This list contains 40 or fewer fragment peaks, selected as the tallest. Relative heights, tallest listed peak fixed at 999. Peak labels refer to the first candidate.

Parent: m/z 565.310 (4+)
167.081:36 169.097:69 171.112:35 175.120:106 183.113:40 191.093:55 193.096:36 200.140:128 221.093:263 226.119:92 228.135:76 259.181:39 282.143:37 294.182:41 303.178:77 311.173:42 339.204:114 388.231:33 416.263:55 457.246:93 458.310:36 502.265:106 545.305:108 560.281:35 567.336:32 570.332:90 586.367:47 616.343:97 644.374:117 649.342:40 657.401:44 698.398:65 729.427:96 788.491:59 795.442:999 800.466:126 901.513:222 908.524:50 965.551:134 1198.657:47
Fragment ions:
175.12 y1
416.26 y4
545.31 y5
644.37 y6
169.10 b2-H2O
Match: VSLAANPSHLEAVDPIVEGIAR (prob. 60%) or other (prob. 40%)
Neutral mass: 2257.211 Da

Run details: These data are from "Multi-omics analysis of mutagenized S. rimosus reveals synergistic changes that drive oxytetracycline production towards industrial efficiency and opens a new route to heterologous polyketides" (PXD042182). This sample is of Streptomyces rimosus subsp. rimosus origin. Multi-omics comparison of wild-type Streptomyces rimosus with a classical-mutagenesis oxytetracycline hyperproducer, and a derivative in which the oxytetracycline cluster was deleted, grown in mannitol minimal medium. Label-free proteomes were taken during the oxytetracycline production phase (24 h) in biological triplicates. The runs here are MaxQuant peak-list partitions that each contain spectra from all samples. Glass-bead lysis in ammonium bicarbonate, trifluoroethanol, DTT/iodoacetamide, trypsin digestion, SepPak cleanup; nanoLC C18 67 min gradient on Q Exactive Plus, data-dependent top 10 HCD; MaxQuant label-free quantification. Sample details: material: cells. The protein sample was treated with trypsin for digestion. Charge deconvolution was applied to those fragments whose charge was readable.